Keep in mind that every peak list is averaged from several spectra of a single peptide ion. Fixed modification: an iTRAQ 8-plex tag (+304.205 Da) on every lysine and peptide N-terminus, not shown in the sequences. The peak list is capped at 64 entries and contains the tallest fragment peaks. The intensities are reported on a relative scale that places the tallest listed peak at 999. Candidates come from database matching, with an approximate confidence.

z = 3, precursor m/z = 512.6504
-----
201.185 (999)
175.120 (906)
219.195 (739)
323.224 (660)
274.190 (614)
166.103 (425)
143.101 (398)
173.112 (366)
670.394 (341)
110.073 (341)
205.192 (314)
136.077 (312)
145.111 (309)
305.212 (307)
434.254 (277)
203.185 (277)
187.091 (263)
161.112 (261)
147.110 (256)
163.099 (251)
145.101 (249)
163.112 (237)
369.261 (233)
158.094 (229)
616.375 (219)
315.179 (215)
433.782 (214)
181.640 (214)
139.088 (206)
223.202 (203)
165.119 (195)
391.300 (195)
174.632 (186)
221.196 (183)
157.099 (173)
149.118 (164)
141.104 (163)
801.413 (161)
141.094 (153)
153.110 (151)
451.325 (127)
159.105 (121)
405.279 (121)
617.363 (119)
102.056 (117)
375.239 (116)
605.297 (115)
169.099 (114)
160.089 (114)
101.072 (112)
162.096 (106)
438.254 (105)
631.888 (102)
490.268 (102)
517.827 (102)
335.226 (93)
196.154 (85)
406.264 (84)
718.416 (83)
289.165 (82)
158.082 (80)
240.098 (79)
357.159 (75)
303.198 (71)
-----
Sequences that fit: {"EKPAVEVR": "99%"}
Molecular formula: C54[13C]14H118N18[15N]2O19; Theoretical neutral mass: 1534.9293 Da; Intensity explained: 22%; Bonds covered: 5 of 7; Taxon: Escherichia coli; Residues the ladder does not order: P3-A4, V5-E6
Peak assignments:
* 175.120 = y1
* 274.190 = y2
* 670.394 = y6
* 434.254 = b1
* 433.782 = b2 2+
* 517.827 = b4 2+
* 631.888 = b6 2+
* 158.094 = y1-NH3
* 406.264 = a1
* 102.056 = immonium E
* 305.212 = tag ion

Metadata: Sampled organism(s): Escherichia coli. The technique used to fragment the peptides was HCD.